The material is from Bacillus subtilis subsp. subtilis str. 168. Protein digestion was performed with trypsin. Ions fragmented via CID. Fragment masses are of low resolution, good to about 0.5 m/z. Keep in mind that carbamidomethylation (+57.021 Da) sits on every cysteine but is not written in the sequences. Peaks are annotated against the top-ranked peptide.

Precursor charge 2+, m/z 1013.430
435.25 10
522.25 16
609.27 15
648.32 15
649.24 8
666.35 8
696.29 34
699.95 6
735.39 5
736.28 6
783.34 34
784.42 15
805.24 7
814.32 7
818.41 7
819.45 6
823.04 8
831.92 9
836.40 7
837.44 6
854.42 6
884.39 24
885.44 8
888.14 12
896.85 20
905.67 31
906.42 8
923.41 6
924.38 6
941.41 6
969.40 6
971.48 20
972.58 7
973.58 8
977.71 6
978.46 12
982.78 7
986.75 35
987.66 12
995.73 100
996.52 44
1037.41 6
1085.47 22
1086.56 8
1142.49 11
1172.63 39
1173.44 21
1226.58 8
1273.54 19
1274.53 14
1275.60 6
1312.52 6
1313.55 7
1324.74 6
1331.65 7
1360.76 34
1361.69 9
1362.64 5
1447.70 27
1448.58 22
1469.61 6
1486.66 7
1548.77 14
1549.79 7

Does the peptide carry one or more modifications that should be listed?
No modifications to list.

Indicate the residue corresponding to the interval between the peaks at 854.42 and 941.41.
Subtraction gives 86.99, which matches the residue mass of serine (S) (87.03).

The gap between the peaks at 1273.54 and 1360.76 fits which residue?
They sit 87.22 apart, and that matches serine (S) (residue mass 87.03).

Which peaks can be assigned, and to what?
435.25,y4
522.25,y5 +S
609.27,y6 +S
696.29,y7 +S
783.34,y8 +S
884.39,y9 +T
971.48,y10 +S
1085.47,y11 +N
1172.63,y12 +S
1273.54,y13 +T
1360.76,y14 +S
1447.70,y15 +S
1548.77,y16 +T
831.92,y17++ +N
905.67,y18++ +F
666.35,b6
854.42,b8 +ST
941.41,b9 +S
1142.49,b11 +NS
648.32,b6-H2O
735.39,b7-H2O
736.28,b7-NH3
836.40,b8-H2O
923.41,b9-H2O
924.38,b9-NH3
1037.41,b10-H2O
1226.58,b12-NH3
1312.52,b13-H2O
1313.55,b13-NH3
1486.66,b15-H2O
784.42,y8 M+1
885.44,y9 M+1
972.58,y10 M+1
1086.56,y11 M+1
1173.44,y12 M+1
1274.53,y13 M+1
1361.69,y14 M+1
1448.58,y15 M+1
1549.79,y16 M+1

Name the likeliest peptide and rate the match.
DTFNTSSTSNSTSSSSSNSK
Est. probability: 99%

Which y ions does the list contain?
y4, y5, y6, y7, y8, y9, y10, y11, y12, y13, y14, y15, y16, y17 and y18.

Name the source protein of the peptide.
Foldase protein PrsA (prsA, P24327), residues 273 to 292.

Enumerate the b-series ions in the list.
b6, b8, b9 and b11.

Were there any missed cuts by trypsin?
No site was missed.